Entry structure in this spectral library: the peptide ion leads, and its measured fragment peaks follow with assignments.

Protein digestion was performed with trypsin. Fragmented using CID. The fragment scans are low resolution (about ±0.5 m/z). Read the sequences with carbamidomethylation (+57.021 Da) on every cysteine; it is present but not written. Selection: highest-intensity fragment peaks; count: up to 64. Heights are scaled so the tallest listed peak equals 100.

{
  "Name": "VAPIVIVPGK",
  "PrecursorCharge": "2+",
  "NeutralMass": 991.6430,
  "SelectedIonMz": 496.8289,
  "ions": {"272.1": 6,"272.9": 2,"283.1": [3, "y3-18"],"301.1": [3, "y3"],"311.1": 1,"373.1": 5,"387.2": 3,"391.9": 2,"400.1": [5, "y4"],"401.2": [1, "y4 iso1"],"411.8": [100, "y8(2+)"],"412.7": 13,"435.1": 2,"440.2": 3,"451.9": 1,"459.2": 2,"464.2": 2,"465.1": 1,"475.2": 3,"476.3": 1,"477.9": 1,"478.8": 2,"479.6": 1,"480.2": [3, "b5"],"481.2": [1, "b5 iso1"],"483.0": 1,"484.5": 3,"485.2": 7,"486.1": 3,"487.5": [11, "parent-18(2+)"],"488.1": 6,"488.7": 4,"489.5": 2,"490.5": 2,"507.0": 1,"513.1": [2, "y5"],"521.5": 2,"536.0": 1,"541.3": 3,"542.3": 1,"593.2": 4,"594.2": 1,"597.4": 2,"598.4": 2,"601.0": 3,"603.4": 3,"605.4": 2,"612.2": 2,"620.0": 5,"621.1": 2,"633.9": 4,"634.8": 1,"643.3": 1,"657.0": 1,"671.0": 1,"684.0": 6,"684.8": 1,"692.1": 2,"693.1": 2,"721.1": 5,"722.1": 3,"822.3": 4,"823.3": 2,"830.9": 2}
}
Estimated confidence: confident